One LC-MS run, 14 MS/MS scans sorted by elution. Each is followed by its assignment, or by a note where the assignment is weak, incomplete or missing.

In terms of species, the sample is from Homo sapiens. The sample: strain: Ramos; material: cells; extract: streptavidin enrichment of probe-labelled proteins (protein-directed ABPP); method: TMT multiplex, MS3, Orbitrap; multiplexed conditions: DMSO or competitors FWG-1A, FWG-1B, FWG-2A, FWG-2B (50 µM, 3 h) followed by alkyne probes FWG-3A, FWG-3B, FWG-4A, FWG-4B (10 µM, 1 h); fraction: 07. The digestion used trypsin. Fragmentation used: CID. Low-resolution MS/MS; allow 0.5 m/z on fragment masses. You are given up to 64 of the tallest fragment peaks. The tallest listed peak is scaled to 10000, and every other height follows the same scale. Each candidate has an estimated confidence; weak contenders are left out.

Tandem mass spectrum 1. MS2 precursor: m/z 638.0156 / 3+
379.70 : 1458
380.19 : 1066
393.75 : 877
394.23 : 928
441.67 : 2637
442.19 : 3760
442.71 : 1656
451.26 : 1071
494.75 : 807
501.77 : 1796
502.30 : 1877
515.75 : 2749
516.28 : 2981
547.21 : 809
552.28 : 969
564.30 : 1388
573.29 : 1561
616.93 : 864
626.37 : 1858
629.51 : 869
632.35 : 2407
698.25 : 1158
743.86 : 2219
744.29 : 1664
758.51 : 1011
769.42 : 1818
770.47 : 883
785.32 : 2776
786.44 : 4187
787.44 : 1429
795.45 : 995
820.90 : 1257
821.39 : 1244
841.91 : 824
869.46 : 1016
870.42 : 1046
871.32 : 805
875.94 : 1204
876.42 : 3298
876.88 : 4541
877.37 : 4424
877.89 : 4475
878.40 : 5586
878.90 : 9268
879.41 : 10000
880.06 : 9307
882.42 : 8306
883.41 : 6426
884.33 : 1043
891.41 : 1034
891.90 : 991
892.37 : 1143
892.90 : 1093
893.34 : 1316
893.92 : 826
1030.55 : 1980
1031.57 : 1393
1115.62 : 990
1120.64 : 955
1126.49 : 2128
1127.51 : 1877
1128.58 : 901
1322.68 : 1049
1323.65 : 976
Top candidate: [+304.2071]-REPVPFPSGSAGPGPR - confident
Precursor mass error: -2.0 ppm | Source protein: Methyl-CpG-binding domain protein 2 (MBD2, Q9UBB5) | Location: 124-139
Peak annotations: {"441.67": "y10++", "515.75": "b6++ or y11++", "573.29": "b2-NH3", "698.25": "y8", "743.86": "b12++", "769.42": "b4-NH3", "770.47": "b4-NH3 isotope", "785.32": "y9", "786.44": "b4", "787.44": "b4 isotope", "820.90": "b14++", "869.46": "b15++", "882.42": "y10", "1030.55": "b6", "1031.57": "b6 isotope", "1126.49": "y12", "1322.68": "y14", "1323.65": "y14 isotope"}

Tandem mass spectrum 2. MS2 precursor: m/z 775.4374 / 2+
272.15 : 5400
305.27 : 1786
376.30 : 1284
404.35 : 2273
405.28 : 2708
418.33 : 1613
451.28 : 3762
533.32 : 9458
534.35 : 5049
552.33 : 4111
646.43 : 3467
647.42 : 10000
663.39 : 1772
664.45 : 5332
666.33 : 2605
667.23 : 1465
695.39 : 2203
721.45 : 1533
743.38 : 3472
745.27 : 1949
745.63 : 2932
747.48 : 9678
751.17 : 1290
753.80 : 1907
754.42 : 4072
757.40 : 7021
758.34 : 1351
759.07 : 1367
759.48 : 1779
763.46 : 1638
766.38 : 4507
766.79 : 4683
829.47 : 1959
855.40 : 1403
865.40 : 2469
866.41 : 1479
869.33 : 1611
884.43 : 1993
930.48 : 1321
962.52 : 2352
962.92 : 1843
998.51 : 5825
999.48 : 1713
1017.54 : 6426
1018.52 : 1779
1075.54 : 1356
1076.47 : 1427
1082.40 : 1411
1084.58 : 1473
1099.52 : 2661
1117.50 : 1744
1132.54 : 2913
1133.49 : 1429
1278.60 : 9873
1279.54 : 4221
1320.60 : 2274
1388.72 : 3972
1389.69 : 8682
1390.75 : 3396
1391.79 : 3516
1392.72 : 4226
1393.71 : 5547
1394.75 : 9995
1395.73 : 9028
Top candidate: [+304.2071]-LDSTYSQK[+304.2071] - confident
Precursor mass error: -2.7 ppm | Source protein: Regulator of G-protein signaling 3 (RGS3, P49796) | Location: 861-868
Peak annotations: {"418.33": "b1", "451.28": "y1", "533.32": "b2", "666.33": "y3", "667.23": "y3 isotope", "721.45": "b4", "766.79": "prec-H2O++", "829.47": "y4", "884.43": "b5", "930.48": "y5", "1017.54": "y6", "1018.52": "y6 isotope", "1082.40": "b7-NH3", "1099.52": "b7", "1132.54": "y7", "1133.49": "y7 isotope"}

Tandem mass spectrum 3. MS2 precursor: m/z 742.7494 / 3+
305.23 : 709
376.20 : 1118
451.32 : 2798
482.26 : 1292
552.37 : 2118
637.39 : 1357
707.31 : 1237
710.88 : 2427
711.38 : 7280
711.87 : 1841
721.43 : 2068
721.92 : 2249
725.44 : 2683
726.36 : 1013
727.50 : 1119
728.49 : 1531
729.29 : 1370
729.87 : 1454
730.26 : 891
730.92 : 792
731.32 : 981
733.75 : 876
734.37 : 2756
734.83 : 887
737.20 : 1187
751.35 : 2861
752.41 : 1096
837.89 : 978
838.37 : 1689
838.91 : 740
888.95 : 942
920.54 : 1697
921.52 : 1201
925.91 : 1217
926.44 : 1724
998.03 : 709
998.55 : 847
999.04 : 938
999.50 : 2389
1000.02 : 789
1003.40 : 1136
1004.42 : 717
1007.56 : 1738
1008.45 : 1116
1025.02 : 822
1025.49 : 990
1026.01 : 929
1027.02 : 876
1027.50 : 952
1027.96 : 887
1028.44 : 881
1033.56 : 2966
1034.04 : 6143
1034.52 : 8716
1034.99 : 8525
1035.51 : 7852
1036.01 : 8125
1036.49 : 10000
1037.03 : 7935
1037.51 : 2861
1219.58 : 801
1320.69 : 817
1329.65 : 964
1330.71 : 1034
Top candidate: [+304.2071]-AFLDRPSQPTQETK[+304.2071] - fairly confident
Precursor mass error: -1.7 ppm | Source protein: Thioredoxin-interacting protein (TXNIP, Q9H3M7) | Location: 127-140
Peak annotations: {"376.20": "b1", "451.32": "y1", "552.37": "y2", "751.35": "b4", "752.41": "b4 isotope", "838.37": "b12++", "888.95": "b13++", "926.44": "y13++", "1007.56": "y6", "1008.45": "y6 isotope", "1219.58": "b8"}

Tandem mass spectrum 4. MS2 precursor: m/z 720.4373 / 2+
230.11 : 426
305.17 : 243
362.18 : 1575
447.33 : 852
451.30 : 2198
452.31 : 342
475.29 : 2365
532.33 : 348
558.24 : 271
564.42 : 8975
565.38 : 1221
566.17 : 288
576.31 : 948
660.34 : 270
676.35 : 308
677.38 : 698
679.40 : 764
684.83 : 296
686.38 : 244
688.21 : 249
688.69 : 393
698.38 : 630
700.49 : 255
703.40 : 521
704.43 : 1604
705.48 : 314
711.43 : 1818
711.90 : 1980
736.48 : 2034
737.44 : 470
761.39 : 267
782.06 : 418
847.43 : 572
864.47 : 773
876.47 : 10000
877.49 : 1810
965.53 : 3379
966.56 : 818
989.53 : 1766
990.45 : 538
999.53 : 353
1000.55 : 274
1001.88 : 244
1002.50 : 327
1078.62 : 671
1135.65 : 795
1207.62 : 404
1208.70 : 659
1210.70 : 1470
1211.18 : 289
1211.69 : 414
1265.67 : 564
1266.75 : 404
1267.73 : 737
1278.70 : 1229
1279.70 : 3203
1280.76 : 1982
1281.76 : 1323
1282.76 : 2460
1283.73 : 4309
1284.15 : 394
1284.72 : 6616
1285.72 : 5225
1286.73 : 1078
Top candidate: [+304.2071]-GITQGDLK[+304.2071] - confident
Precursor mass error: -2.8 ppm | Source protein: Transcription regulator protein BACH2 (BACH2, Q9BYV9) | Location: 375-382
Peak annotations: {"362.18": "b1", "447.33": "a2", "451.30": "y1", "452.31": "y1 isotope", "475.29": "b2", "558.24": "b3-H2O", "564.42": "y2", "565.38": "y2 isotope", "576.31": "b3", "679.40": "y3", "686.38": "b4-H2O", "704.43": "b4", "705.48": "b4 isotope", "711.43": "prec-H2O++", "736.48": "y4", "737.44": "y4 isotope", "761.39": "b5", "847.43": "y5-NH3", "864.47": "y5", "876.47": "b6", "877.49": "b6 isotope", "965.53": "y6", "966.56": "y6 isotope", "989.53": "b7", "990.45": "b7 isotope", "1078.62": "y7"}

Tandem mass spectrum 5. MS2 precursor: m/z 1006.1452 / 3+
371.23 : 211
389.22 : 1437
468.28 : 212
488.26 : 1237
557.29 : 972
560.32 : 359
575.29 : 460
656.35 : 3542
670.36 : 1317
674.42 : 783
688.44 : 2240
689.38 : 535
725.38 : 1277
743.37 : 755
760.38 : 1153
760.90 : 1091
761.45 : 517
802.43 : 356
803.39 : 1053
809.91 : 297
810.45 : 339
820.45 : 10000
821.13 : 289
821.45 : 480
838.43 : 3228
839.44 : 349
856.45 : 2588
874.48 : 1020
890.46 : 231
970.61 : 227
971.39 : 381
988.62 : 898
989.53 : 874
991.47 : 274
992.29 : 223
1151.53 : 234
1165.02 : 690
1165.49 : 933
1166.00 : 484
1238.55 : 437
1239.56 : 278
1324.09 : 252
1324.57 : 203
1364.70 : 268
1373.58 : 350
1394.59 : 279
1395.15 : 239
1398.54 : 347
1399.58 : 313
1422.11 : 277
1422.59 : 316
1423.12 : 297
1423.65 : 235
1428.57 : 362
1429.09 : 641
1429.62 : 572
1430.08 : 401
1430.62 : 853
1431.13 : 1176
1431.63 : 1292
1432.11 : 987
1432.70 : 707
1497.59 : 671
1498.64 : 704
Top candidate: [+304.2071]-YFNK[+304.2071]NEDVC[+57.0215]SC[+57.0215]STDTSEVPR - fairly confident
Precursor mass error: -2.0 ppm | Source protein: Nuclear pore complex protein Nup153 (NUP153, P49790) | Location: 58-77
Peak annotations: {"371.23": "y3", "468.28": "b1", "670.36": "y6-H2O", "688.44": "y6", "689.38": "y6 isotope", "760.38": "b7++", "803.39": "y7", "809.91": "b8++", "991.47": "y9", "1151.53": "y10", "1165.49": "b14++", "1238.55": "y11", "1239.56": "y11 isotope", "1398.54": "y12", "1399.58": "y12 isotope", "1497.59": "y13", "1498.64": "y13 isotope"}

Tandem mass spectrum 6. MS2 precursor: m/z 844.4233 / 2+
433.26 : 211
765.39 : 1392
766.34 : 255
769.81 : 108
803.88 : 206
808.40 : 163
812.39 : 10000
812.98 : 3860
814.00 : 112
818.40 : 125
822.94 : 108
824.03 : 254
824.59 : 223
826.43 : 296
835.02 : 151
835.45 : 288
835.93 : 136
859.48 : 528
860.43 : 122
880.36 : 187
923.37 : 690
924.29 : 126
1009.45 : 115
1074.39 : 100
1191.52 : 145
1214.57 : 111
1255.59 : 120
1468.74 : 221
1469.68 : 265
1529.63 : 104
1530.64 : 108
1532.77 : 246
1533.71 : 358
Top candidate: [+304.2071]-QM[+15.9949]VEDYQWLR - fairly confident
Precursor mass error: -2.4 ppm | Source protein: Protein-tyrosine kinase 2-beta (PTK2B, Q14289) | Location: 814-823
Peak annotations: {"433.26": "b1", "765.39": "y5", "766.34": "y5 isotope", "808.40": "b4", "835.45": "prec-H2O++", "923.37": "b5", "924.29": "b5 isotope", "1214.57": "b7"}

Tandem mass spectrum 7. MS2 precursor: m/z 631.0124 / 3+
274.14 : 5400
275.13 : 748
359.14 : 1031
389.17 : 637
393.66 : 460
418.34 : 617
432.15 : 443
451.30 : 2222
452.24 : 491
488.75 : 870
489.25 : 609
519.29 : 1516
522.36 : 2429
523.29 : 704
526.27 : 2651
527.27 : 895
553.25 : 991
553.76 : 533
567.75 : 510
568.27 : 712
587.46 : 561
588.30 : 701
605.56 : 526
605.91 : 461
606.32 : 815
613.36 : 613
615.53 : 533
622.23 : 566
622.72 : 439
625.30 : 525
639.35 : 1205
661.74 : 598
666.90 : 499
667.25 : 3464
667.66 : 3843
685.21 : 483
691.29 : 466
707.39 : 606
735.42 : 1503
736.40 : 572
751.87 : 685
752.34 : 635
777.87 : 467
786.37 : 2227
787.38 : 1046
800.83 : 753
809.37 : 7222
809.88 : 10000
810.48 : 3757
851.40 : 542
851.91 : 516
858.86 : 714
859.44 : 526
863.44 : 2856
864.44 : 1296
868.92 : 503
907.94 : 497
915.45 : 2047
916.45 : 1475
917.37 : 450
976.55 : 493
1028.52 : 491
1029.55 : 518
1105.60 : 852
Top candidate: [+304.2071]-LTSEQLEFIHDVR - confident
Precursor mass error: -0.9 ppm | Source protein: Transcription regulator protein BACH2 (BACH2, Q9BYV9) | Location: 639-651
Peak annotations: {"274.14": "y2", "389.17": "y3", "393.66": "y6++", "418.34": "b1", "488.75": "b6++", "519.29": "b2", "526.27": "y4", "527.27": "y4 isotope", "553.25": "b7++", "588.30": "b3-H2O", "606.32": "b3", "639.35": "y5", "707.39": "a4", "735.42": "b4", "736.40": "b4 isotope", "751.87": "b10++", "786.37": "y6", "787.38": "y6 isotope", "809.88": "b11++", "863.44": "b5", "864.44": "b5 isotope", "915.45": "y7", "916.45": "y7 isotope", "976.55": "b6", "1028.52": "y8", "1105.60": "b7"}

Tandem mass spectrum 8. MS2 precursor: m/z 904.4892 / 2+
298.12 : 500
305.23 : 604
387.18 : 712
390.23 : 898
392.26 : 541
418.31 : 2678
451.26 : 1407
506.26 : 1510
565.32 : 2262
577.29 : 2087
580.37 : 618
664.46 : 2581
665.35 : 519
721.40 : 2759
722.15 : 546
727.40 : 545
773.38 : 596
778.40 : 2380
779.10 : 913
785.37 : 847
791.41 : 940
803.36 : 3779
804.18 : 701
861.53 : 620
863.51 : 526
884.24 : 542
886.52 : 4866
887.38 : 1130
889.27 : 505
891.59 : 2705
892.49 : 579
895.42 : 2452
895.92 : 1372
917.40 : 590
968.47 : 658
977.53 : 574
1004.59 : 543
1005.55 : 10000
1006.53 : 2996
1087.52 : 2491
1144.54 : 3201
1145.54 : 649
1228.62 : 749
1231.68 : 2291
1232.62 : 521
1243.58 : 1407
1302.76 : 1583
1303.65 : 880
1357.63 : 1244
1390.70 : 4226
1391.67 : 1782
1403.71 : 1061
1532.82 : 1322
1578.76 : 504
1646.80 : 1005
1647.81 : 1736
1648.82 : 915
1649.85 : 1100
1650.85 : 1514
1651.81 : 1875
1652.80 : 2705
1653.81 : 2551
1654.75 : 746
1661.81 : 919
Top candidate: [+304.2071]-SLTDSC[+57.0215]LFEK[+304.2071] - fairly confident
Precursor mass error: -2.5 ppm | Source protein: A-kinase anchor protein 11 (AKAP11, Q9UKA4) | Location: 1483-1492
Peak annotations: {"392.26": "b1", "451.26": "y1", "580.37": "y2", "721.40": "b4", "727.40": "y3", "895.42": "prec-H2O++", "968.47": "b6", "1087.52": "y6", "1228.62": "b8", "1357.63": "b9"}

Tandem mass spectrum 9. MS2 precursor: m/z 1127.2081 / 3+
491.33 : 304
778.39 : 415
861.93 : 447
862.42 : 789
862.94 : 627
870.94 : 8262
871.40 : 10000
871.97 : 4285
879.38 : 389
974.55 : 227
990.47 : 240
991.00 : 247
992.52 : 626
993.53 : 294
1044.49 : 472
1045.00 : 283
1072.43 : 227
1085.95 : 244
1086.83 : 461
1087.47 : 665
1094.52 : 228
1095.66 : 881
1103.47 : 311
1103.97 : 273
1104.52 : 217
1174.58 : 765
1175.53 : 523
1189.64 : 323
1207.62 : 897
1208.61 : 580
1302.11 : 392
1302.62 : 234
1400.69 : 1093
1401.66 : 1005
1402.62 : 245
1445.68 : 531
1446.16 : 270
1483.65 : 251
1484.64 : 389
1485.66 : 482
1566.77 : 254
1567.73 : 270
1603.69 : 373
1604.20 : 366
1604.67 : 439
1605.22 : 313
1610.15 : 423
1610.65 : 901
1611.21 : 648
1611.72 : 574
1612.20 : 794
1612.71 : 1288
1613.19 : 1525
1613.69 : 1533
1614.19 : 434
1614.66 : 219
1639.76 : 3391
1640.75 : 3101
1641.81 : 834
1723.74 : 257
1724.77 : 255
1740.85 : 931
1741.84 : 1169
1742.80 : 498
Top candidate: [+304.2071]-GEASETLQSPGYDPSRPESFFQQSFQR - fairly confident
Precursor mass error: -1.6 ppm | Source protein: Membrane-associated tyrosine- and threonine-specific cdc2-inhibitory kinase (PKMYT1, Q99640) | Location: 86-112
Peak annotations: {"491.33": "b2", "778.39": "b5", "871.40": "y14++", "879.38": "b6", "974.55": "b7-H2O", "990.47": "b16++", "992.52": "b7", "993.53": "b7 isotope", "1094.52": "b18-H2O++", "1174.58": "y9", "1175.53": "y9 isotope", "1189.64": "b9-H2O", "1207.62": "b9", "1208.61": "b9 isotope", "1400.69": "y11", "1401.66": "y11 isotope", "1639.76": "b13", "1640.75": "b13 isotope", "1740.85": "y14", "1741.84": "y14 isotope"}

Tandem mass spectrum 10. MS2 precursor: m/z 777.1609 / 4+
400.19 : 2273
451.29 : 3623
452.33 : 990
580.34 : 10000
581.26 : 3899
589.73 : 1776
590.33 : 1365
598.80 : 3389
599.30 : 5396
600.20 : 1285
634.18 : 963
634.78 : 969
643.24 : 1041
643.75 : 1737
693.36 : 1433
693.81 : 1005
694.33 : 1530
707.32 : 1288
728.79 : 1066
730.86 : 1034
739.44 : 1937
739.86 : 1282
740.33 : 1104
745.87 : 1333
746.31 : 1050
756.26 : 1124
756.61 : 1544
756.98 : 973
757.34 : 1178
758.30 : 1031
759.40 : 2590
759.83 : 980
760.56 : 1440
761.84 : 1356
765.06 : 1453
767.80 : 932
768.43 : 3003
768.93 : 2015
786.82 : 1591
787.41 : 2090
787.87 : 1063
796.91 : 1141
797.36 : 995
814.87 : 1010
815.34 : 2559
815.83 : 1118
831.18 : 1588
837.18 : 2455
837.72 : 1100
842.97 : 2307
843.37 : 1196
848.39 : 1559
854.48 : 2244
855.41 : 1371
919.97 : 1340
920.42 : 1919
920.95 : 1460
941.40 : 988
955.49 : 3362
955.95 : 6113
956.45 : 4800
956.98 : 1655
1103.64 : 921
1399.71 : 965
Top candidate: [+304.2071]-YLSSVSSQETQGGPLAPM[+15.9949]TGTIEK[+304.2071] - fairly confident
Precursor mass error: -1.7 ppm | Source protein: Methylcrotonoyl-CoA carboxylase subunit alpha, mitochondrial (MCCC1, Q96RQ3) | Location: 636-659
Peak annotations: {"451.29": "y1", "452.33": "y1 isotope", "580.34": "y2", "599.30": "y8++", "693.36": "y3", "739.44": "y11++", "768.43": "y12++", "796.91": "y13++", "814.87": "b13++", "854.48": "b5", "855.41": "b5 isotope", "919.97": "b15++", "941.40": "b6", "955.95": "b16++"}

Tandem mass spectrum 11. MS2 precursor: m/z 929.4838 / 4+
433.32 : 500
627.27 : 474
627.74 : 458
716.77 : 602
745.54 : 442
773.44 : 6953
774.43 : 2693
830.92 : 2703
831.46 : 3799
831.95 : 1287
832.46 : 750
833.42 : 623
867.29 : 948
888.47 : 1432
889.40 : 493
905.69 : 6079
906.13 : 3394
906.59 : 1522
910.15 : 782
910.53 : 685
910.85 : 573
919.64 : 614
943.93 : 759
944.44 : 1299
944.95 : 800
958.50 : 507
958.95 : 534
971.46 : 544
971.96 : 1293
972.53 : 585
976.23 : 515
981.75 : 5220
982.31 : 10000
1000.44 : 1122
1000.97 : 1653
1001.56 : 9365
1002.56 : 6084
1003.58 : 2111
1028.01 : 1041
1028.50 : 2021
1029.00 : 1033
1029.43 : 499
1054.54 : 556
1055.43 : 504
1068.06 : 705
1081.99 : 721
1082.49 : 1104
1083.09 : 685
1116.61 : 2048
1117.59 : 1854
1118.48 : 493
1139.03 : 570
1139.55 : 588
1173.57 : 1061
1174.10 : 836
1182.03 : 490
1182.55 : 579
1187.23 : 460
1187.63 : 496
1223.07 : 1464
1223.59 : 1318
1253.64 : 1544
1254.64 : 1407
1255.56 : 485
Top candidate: [+304.2071]-QGPGEPPPRPDLDPELYLSVHDPAGALQAAFR - fairly confident
Precursor mass error: -1.8 ppm | Source protein: Tapasin (TAPBP, O15533) | Location: 49-80
Peak annotations: {"433.32": "b1", "773.44": "b5", "774.43": "b5 isotope", "830.92": "b13++", "867.29": "b21+++", "905.69": "b22+++", "944.44": "b15++", "981.75": "y27+++", "1000.97": "b16++", "1001.56": "y10", "1002.56": "y10 isotope", "1028.50": "y19++", "1082.49": "b17++", "1116.61": "y11", "1173.57": "b19-NH3++ or b19-H2O++", "1182.03": "b19++", "1253.64": "y12", "1254.64": "y12 isotope"}

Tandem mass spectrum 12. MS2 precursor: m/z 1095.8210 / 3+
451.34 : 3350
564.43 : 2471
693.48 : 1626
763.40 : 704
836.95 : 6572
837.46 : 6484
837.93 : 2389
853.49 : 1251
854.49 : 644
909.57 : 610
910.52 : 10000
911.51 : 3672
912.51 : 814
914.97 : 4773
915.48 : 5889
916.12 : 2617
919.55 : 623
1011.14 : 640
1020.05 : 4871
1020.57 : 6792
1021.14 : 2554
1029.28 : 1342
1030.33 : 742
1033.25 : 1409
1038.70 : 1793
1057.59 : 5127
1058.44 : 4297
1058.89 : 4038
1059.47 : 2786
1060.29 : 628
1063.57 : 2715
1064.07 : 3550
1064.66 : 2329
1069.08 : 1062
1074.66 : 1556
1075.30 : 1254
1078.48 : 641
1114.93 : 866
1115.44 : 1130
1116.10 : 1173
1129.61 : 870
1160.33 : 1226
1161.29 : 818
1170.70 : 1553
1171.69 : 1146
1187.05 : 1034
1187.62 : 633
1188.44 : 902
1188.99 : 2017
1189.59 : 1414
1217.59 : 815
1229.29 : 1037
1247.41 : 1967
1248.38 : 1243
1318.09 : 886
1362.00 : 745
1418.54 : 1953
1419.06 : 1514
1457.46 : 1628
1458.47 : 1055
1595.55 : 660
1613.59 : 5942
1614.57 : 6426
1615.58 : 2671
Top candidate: [+42.0106]-MEDSM[+15.9949]DM[+15.9949]DMSPLRPQNYLFGC[+57.0215]ELK[+304.2071] - tentative; alternatively [+42.0106]-M[+15.9949]EDSM[+15.9949]DMDMSPLRPQNYLFGC[+57.0215]ELK[+304.2071] - doubtful; alternatively [+42.0106]-M[+15.9949]EDSMDM[+15.9949]DMSPLRPQNYLFGC[+57.0215]ELK[+304.2071] - doubtful
Source protein: Nucleophosmin (NPM1, P06748) | Location: 1-24
Peak annotations (best match): {"451.34": "y1", "564.43": "y2", "693.48": "y3", "836.95": "y11++", "853.49": "y4", "854.49": "y4 isotope", "910.52": "y5", "911.51": "y5 isotope", "915.48": "y12++", "1011.14": "y14-H2O++", "1020.05": "y14++", "1029.28": "b8", "1030.33": "b8 isotope", "1057.59": "y6", "1058.89": "b17++", "1064.07": "y15++", "1115.44": "b18++", "1160.33": "b9", "1161.29": "b9 isotope", "1170.70": "y7", "1171.69": "y7 isotope", "1187.05": "y17++", "1188.44": "b19++", "1229.29": "b10-H2O", "1247.41": "b10", "1248.38": "b10 isotope", "1318.09": "y19++", "1362.00": "b22++", "1418.54": "b23++", "1457.46": "b12", "1458.47": "b12 isotope", "1595.55": "b13-H2O", "1613.59": "b13", "1614.57": "b13 isotope"}

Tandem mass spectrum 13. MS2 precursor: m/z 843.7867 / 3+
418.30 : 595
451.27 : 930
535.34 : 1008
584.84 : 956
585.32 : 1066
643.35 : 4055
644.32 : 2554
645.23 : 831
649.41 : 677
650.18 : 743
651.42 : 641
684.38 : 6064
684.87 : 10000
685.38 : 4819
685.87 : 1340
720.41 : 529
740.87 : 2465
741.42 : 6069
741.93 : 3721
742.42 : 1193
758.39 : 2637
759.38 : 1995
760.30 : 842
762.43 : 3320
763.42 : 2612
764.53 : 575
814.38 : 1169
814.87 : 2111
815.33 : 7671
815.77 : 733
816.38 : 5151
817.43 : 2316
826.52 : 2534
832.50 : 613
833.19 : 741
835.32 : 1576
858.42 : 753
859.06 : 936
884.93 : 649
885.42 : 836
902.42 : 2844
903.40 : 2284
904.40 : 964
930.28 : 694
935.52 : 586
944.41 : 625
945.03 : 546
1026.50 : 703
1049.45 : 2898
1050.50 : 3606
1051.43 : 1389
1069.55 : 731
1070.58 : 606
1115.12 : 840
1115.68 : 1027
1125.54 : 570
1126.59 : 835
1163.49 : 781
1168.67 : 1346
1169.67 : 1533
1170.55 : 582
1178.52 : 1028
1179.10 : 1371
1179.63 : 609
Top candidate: [+304.2071]-LTDQPPLVQAIFSGDPEEIR - confident
Precursor mass error: -2.5 ppm | Source protein: Serine/threonine-protein phosphatase 6 regulatory ankyrin repeat subunit B (ANKRD44, Q8N8A2) | Location: 6-25
Peak annotations: {"418.30": "b1", "643.35": "y5", "684.87": "b10++", "741.42": "b11++", "758.39": "y6", "762.43": "b4", "814.38": "b12++", "815.33": "y7", "884.93": "y16++", "885.42": "y8-NH3", "902.42": "y8", "1049.45": "y9", "1069.55": "b7", "1070.58": "b7 isotope", "1168.67": "b8"}

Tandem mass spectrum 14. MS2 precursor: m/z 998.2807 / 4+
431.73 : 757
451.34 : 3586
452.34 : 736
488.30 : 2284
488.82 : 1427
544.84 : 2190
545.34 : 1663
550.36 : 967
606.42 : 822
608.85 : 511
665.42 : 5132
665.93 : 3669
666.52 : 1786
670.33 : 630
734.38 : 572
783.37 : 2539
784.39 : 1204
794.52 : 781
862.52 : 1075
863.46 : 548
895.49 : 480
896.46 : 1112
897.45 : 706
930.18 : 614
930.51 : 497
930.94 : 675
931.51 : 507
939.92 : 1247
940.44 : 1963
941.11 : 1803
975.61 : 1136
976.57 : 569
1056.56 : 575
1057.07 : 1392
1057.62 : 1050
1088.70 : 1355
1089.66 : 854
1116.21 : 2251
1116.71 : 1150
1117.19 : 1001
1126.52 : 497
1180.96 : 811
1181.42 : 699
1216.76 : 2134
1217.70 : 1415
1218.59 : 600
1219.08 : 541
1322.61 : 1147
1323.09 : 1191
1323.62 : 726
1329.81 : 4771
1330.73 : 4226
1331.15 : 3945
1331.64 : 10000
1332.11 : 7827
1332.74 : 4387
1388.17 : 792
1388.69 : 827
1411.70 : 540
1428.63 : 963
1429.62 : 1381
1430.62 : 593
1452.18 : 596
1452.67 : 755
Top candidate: [+304.2071]-STLQQLLQLPQGEEEIPEQIANTETTEDVK[+304.2071] - confident
Precursor mass error: -1.0 ppm | Source protein: Condensin complex subunit 1 (NCAPD2, Q15021) | Location: 488-517
Peak annotations: {"451.34": "y1", "452.34": "y1 isotope", "488.30": "b6++", "544.84": "b7++", "550.36": "y2", "606.42": "b3", "665.42": "y3", "734.38": "b4", "794.52": "y4", "862.52": "b5", "863.46": "b5 isotope", "895.49": "y5", "939.92": "y14++", "975.61": "b6", "976.57": "b6 isotope", "1057.07": "b16++", "1088.70": "b7", "1089.66": "b7 isotope", "1116.71": "y17-H2O++", "1216.76": "b8", "1217.70": "b8 isotope", "1219.08": "y19++", "1329.81": "b9", "1330.73": "b9 isotope", "1331.64": "y21++", "1388.17": "y22++", "1411.70": "y10"}